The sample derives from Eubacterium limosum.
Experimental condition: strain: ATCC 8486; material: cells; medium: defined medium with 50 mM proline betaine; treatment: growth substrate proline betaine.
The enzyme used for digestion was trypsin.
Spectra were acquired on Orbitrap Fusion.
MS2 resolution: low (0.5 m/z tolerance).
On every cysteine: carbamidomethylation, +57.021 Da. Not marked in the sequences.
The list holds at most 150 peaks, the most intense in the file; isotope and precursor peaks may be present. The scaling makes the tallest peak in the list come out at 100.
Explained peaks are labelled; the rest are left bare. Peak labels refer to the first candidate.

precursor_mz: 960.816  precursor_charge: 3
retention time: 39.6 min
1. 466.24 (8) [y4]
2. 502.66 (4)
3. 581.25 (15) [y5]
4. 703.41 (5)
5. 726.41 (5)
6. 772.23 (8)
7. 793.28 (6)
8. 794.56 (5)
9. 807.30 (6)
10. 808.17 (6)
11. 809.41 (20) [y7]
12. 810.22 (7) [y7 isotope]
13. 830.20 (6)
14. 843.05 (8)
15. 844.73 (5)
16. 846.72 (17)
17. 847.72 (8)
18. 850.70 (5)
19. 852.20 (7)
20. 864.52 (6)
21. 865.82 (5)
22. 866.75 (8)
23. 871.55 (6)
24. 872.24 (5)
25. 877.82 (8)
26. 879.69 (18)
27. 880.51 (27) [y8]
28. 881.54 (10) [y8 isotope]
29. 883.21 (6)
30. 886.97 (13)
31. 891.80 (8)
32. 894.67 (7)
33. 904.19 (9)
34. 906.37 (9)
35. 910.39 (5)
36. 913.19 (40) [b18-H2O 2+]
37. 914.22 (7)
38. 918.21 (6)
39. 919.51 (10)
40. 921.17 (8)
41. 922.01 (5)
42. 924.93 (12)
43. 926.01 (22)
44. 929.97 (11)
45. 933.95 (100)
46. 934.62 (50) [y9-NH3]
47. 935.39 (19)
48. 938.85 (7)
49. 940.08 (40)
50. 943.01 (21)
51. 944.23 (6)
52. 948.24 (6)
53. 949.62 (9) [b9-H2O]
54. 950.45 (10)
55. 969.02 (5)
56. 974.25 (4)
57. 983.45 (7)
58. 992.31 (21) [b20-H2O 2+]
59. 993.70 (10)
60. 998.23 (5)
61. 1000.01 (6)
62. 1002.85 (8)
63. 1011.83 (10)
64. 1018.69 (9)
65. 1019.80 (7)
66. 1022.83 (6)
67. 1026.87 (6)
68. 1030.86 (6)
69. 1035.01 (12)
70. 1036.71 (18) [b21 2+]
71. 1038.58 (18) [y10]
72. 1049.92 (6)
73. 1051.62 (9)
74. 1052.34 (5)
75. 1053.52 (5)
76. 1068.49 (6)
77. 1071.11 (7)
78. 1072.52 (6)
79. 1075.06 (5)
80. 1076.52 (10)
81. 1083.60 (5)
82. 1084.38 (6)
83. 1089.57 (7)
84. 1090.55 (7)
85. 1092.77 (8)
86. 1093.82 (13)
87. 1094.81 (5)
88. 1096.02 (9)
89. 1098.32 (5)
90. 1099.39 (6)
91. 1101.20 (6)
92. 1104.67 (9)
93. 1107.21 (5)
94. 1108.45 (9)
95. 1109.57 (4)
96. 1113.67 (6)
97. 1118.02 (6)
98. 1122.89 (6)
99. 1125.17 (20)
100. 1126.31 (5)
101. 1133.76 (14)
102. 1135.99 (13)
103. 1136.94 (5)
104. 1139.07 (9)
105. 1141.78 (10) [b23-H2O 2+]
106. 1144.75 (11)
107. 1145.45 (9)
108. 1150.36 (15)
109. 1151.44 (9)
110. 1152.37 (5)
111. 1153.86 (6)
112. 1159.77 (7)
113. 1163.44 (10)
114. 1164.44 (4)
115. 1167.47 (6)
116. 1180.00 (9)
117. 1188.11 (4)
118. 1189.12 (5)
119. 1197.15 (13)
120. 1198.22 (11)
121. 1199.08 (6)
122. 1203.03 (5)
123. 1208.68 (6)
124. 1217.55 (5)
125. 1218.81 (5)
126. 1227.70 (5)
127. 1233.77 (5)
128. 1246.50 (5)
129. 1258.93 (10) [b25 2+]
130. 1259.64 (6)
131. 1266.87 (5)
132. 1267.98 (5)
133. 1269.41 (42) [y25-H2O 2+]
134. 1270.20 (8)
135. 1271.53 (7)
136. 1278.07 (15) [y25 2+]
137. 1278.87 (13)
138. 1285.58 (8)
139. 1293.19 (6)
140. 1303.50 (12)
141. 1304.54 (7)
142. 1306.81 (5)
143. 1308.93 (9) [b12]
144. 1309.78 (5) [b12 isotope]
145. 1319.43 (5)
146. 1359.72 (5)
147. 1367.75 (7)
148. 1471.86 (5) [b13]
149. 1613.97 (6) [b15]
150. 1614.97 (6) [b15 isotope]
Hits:
  ILVPMINEGIEVYAAGTASAADIDTAM[Oxidation]K (confidence 85%)
  ILVPM[Oxidation]INEGIEVYAAGTASAADIDTAMK (confidence 5%)
Chemical formula: C125H206N30O43S2
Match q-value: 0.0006
From protein: 3-hydroxybutyryl-CoA dehydrogenase (B2M23_01185, A0AAC9QR95)
Position in protein: 187-214
Species: Eubacterium limosum
Measured neutral mass: 2879.426 Da